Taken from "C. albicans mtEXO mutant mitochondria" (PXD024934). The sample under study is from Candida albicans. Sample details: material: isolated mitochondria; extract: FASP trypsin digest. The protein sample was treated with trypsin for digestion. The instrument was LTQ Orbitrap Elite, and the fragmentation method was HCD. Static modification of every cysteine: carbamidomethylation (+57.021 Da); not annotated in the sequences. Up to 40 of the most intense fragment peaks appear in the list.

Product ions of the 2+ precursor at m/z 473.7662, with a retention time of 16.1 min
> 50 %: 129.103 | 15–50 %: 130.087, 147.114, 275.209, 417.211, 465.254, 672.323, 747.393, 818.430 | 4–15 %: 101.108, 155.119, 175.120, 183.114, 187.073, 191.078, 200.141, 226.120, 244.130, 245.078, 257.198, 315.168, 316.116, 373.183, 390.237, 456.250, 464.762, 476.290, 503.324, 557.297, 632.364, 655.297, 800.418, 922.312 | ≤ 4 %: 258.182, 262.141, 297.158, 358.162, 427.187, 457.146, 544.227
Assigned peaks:
147.114 → y1
275.209 → y2
390.237 → y3
503.324 → y4
632.364 → y5
747.393 → y6
818.430 → y7
200.141 → b2
315.168 → b3
557.297 → b5
672.323 → b6
800.418 → b7
129.103 → y1-H2O
130.087 → y1-NH3
257.198 → y2-H2O
258.182 → y2-NH3
183.114 → b2-NH3
297.158 → b3-H2O
427.187 → b4-NH3
655.297 → b6-NH3
101.108 → a1
464.762 → precursor-H2O^2+
465.254 → precursor-NH3^2+
187.073 → int AD
244.130 → int DK
245.078 → int DE
316.116 → int ADE
358.162 → int DEL
Candidate: KADELDKK, very strong, 99%
Formula: C40H71N11O15
Precursor error: +5.0 ppm
Matched intensity: 81%
Observed mass: 945.518 Da